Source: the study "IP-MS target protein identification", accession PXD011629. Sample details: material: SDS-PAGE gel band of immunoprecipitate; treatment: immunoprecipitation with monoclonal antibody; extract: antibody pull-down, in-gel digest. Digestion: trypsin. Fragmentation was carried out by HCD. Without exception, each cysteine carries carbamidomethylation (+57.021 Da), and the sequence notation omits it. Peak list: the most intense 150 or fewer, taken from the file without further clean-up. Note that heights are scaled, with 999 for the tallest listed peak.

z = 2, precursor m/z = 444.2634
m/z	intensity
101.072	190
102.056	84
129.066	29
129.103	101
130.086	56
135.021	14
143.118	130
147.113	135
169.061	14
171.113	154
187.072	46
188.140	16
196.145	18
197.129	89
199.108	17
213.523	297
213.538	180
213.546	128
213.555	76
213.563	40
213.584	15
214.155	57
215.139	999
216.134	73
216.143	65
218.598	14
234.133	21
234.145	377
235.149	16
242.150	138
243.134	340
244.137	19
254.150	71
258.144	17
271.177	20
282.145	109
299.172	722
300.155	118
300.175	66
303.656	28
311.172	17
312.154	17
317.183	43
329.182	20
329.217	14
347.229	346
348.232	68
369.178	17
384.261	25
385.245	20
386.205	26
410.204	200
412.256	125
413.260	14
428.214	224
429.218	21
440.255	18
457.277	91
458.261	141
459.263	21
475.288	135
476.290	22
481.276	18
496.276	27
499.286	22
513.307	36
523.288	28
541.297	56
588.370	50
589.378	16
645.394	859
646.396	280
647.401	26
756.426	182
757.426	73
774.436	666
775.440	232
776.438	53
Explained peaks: 147.113 is y1 +K, 234.145 is y2 +S, 347.229 is y3 +I, 475.288 is y4 +Q, 588.370 is y5 +L, 645.394 is y6 +G, 774.436 is y7 +E, 243.134 is b2 +IE, 300.155 is b3 +G, 541.297 is b5 +LQ, 129.103 is y1-H2O, 130.086 is y1-NH3, 216.134 is y2-H2O, 329.217 is y3-H2O, 457.277 is y4-H2O, 458.261 is y4-NH3, 756.426 is y7-H2O, 282.145 is b3-H2O, 523.288 is b5-H2O, 215.139 is a2, 513.307 is a5, 143.118 is int GL-CO, 169.061 is int EG-H2O, 171.113 is int GL, 187.072 is int EG, 214.155 is int LQ-CO, 242.150 is int LQ, 299.172 is int GLQ, 311.172 is int QIS-H2O, 329.182 is int QIS, 412.256 is int GLQI, 428.214 is int EGLQ, 101.072 is imm. Q, 102.056 is imm. E, 216.143 is a2 13C, 235.149 is y2 13C, 244.137 is b2 13C, 300.175 is int GLQ 13C, 348.232 is y3 13C, 413.260 is int GLQI 13C, 429.218 is int EGLQ 13C, 459.263 is y4-NH3 13C, 476.290 is y4 13C, 589.378 is y5 13C, 646.396 is y6 13C, 647.401 is y6 13C2, 757.426 is y7-H2O 13C, 775.440 is y7 13C, 776.438 is y7 13C2
Candidate: IEGLQISK [firm, 99%]
Modified residues: none
Theoretical neutral mass: 886.5124 Da
Explained intensity: 84%
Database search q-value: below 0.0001
Protein: Integrin alpha-4 (ITGA4, P13612)
Residues: 418-425
Organism: Homo sapiens
Measured neutral mass: 886.512 Da
Residues the ladder does not order: none